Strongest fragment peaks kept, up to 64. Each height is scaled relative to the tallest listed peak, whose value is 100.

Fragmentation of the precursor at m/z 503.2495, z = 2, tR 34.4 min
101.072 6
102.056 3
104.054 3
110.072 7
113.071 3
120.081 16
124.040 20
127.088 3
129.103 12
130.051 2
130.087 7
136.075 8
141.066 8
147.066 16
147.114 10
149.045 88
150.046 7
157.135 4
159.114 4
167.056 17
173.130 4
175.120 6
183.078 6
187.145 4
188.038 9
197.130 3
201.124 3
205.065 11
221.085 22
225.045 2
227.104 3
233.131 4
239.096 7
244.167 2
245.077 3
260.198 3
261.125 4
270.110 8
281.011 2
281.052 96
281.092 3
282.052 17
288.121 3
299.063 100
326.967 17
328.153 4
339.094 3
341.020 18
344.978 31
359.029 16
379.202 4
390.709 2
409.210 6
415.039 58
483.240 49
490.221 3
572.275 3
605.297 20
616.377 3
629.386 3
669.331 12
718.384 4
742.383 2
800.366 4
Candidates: {"[Acetyl]-SASIPETMK": "strong"}
Mods: acetylation on the N-terminus | Molecular formula: C42H72N10O16S | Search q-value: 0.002 | Species: Saccharomyces cerevisiae | Order taken from the database: A2-S3, P5-E6, T7-M8
Labelled peaks:
101.072 6 ?
102.056 3 a1
104.054 3 immonium M
110.072 7 ?
113.071 3 ?
120.081 16 ?
124.040 20 ?
127.088 3 ?
129.103 12 y1-H2O
130.051 2 b1
130.087 7 y1-NH3
136.075 8 ?
141.066 8 ?
147.066 16 ?
147.114 10 y1
149.045 88 ?
150.046 7 ?
157.135 4 ?
159.114 4 ?
167.056 17 ?
173.130 4 ?
175.120 6 ?
183.078 6 b2-H2O
187.145 4 ?
188.038 9 ?
197.130 3 ?
201.124 3 ?
205.065 11 ?
221.085 22 ?
225.045 2 ?
227.104 3 ?
233.131 4 ?
239.096 7 ?
244.167 2 ?
245.077 3 ?
260.198 3 ?
261.125 4 y2-NH3
270.110 8 b3-H2O
281.011 2 ?
281.052 96 ?
281.092 3 ?
282.052 17 ?
288.121 3 b3
299.063 100 ?
326.967 17 ?
328.153 4 ?
339.094 3 ?
341.020 18 ?
344.978 31 ?
359.029 16 ?
379.202 4 y3
390.709 2 ?
409.210 6 ?
415.039 58 ?
483.240 49 ?
490.221 3 ?
572.275 3 ?
605.297 20 y5
616.377 3 ?
629.386 3 ?
669.331 12 ?
718.384 4 y6
742.383 2 ?
800.366 4 ?
Probably co-isolated: GM[Oxidation]MPYFDK, charge 2, m/z 502.72; its peaks: b2 205.07, y3 409.21, y4 572.28, y5 669.33, y6 800.37

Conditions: The specimen is from Saccharomyces cerevisiae. Cleaved with trypsin. The fragmentation method was HCD.